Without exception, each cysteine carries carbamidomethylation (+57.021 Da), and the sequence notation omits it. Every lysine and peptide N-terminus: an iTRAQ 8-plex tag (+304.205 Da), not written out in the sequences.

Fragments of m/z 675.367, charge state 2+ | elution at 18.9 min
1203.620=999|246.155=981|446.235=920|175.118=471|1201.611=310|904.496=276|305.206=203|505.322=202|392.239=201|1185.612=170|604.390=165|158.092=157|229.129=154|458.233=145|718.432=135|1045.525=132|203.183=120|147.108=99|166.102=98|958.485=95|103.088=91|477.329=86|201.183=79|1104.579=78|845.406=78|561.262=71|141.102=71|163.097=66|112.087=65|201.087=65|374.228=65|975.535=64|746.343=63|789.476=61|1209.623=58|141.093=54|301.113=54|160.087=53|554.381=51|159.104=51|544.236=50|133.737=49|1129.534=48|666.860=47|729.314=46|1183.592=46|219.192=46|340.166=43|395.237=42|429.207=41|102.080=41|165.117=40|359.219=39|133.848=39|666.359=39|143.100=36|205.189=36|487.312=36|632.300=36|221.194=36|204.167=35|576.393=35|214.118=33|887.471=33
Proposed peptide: SIVNADAEAR
Confidence: 0.99
Formula: C49[13C]7H96N17[15N]O20 | Calculated mass: 1348.7253 Da | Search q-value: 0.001 | Source protein: Allophycocyanin alpha chain (apcA, B0JRU9) | Protein positions: 7-16 | Taxon: Microcystis aeruginosa | Order not fixed by the main ion series: none
Matched peaks:
y1	175.118
y2	246.155
y4	446.235
y5	561.262
y6	632.300
y7	746.343
y8	845.406
y9	958.485
b1	392.239
b2	505.322
b3	604.390
b4	718.432
b5	789.476
b6	904.496
b7	975.535
b8	1104.579
y1-NH3	158.092
y2-NH3	229.129
y4-NH3	429.207
y5-NH3	544.236
y7-NH3	729.314
b2-H2O	487.312
b6-NH3	887.471
a2	477.329
a3	576.393
p-H2O(2+)	666.359
p-NH3(2+)	666.860
AE internal	201.087
VN internal	214.118
NAD internal	301.113
R-NH3 immonium	112.087

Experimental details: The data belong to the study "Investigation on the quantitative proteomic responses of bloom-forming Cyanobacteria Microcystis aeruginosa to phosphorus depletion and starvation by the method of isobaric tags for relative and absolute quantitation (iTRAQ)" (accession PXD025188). Species: Microcystis aeruginosa. Sample conditions: strain: FACHB-905; material: cells; medium: BG-11 with varied phosphorus; time: 7 days; mixed conditions: phosphorus 5.4 mg/L (2 replicates), 0.054 mg/L (3 replicates), 0 mg/L (3 replicates); fraction: SCX fraction 10. Digestion enzyme: trypsin. Mass spectrometer: Q Exactive HF. Fragmentation method: HCD.